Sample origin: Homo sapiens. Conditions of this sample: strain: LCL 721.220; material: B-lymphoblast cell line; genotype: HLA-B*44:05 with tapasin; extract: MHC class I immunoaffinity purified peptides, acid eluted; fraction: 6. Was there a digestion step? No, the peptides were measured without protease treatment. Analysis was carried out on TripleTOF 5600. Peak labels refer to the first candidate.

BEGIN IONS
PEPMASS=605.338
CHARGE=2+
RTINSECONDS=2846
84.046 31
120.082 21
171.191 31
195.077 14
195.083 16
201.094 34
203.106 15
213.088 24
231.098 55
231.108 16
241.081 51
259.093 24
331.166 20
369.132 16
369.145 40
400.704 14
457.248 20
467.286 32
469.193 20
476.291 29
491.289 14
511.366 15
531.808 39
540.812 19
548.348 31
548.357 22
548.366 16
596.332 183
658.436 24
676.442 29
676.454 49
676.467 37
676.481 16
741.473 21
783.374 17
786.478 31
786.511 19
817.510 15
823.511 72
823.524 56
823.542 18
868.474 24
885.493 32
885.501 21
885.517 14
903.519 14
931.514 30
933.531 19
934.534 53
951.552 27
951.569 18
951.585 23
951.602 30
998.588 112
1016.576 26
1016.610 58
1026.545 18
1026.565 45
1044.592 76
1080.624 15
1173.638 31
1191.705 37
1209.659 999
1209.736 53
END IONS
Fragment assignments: 84.046 is immonium E-18 | 120.082 is immonium F | 231.098 is a(2) | 241.081 is b(2)-18 | 259.093 is b(2) | 369.145 is b(3)-18 | 400.704 is b(6)-18(2+) | 457.248 is b(7)-18(2+) | 476.291 is y(7)(2+) | 531.808 is y(8)-18(2+) | 540.812 is y(8)(2+) | 548.357 is y(4) | 596.332 is p-18(2+) | 676.454 is y(5) | 823.524 is y(6) | 931.514 is b(7) | 951.585 is y(7) | 1026.565 is b(8)-18 | 1044.592 is b(8) | 1080.624 is y(8)
Sequence: EEQFKRLLF
Confidence in the match: 99%
Runners-up: nothing close
Modified residues: none | Chemical formula: C57H88N14O15 | Theoretical neutral mass: 1208.6554 Da | Matched intensity: 28% | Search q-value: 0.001 | Neutral mass: 1208.661 Da | Stretches of unproven order: R6-L7